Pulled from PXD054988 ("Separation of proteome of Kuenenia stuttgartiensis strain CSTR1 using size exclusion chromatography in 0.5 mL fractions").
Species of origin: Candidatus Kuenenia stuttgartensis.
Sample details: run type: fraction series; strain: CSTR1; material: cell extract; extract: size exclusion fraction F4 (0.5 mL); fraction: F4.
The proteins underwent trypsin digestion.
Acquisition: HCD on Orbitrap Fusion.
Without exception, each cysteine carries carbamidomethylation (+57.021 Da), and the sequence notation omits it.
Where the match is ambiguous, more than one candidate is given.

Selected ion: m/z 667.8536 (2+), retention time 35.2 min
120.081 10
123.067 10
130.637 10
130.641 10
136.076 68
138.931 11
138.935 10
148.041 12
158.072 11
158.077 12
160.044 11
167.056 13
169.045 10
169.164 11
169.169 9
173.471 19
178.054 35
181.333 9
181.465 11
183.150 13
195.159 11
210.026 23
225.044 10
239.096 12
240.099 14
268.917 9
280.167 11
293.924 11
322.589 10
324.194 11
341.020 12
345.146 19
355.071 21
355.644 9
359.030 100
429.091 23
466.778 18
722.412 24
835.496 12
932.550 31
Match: (-17.03)-QQYPIDFISLK (90%)
Modifications: cyclisation to pyroglutamate on the N-terminus
Formula: C64H95N13O18
Calculated monoisotopic mass: 1333.6918 Da
Mass error: +0.6 ppm
Share of listed intensity explained: 25%
Bond coverage: 4 of 10
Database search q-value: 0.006
Taxon: Kuenenia stuttgartiensis
Residues the ladder does not order: Q1-Q2, D6-K11
Fragment ions: 136.076 [Y immonium], 932.550 [y8], 722.412 [y6], 466.778 [y8++], 240.099 [b2], 835.496 [y7], 120.081 [F immonium]